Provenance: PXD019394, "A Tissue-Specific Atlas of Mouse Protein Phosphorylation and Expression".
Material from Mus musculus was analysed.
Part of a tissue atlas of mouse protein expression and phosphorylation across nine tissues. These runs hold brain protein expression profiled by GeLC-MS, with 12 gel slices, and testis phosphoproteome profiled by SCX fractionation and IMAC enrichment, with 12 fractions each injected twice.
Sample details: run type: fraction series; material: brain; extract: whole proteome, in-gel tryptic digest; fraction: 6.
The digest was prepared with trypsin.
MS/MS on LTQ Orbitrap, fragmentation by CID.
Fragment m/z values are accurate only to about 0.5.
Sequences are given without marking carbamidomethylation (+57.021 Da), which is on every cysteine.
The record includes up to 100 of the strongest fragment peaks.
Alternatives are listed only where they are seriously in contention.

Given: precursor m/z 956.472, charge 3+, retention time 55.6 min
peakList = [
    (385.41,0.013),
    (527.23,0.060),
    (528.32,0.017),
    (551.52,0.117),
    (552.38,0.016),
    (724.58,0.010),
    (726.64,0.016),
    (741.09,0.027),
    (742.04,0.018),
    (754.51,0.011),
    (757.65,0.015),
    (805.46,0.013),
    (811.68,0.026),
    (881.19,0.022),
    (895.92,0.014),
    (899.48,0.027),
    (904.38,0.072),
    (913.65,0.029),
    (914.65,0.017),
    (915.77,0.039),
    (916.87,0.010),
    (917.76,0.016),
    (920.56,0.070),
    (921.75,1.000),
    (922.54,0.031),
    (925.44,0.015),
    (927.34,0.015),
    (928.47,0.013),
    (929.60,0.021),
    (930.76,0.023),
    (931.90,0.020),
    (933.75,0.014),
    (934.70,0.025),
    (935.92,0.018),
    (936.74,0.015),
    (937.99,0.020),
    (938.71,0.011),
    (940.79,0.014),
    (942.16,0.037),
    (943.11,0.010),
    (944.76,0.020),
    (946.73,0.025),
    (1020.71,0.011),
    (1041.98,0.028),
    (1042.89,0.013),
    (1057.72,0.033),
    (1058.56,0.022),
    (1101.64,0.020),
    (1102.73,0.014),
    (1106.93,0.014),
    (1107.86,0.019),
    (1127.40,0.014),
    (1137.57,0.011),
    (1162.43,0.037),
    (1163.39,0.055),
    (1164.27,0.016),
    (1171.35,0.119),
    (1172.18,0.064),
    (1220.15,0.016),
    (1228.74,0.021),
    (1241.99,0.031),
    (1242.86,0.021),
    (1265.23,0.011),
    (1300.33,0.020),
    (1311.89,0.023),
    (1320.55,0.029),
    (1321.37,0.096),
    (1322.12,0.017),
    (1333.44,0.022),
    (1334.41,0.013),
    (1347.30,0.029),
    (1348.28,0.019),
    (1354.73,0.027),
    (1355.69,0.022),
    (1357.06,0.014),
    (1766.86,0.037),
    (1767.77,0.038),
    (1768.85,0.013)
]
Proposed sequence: ARPSDQVYCYNPVTDSWSTVRPLR
Estimated confidence: high, 99%
Other possibilities: n/a
Calculated monoisotopic mass: 2866.3821 Da; Cleavages seen: 8 of 23; Taxon: Mus musculus; Measured neutral mass: 2866.394 Da; Order not shown by the fragments: A1-R2, P3-S4, Q6-V7, Y8-N11, P12-D15, S16-R21, P22-L23
Fragment ions: b5+ = 527.23; b5+ isotope = 528.32; y9++ = 551.52; b8-H2O+ = 899.48; y17++ = 1057.72; y9+ = 1101.64; y9+ isotope = 1102.73; y19++ = 1171.35; y20++ = 1228.74; b21++ = 1241.99; y22++ = 1320.55; b23++ = 1347.30; b11+ = 1354.73; b11+ isotope = 1355.69; b15+ = 1766.86; b15+ isotope = 1767.77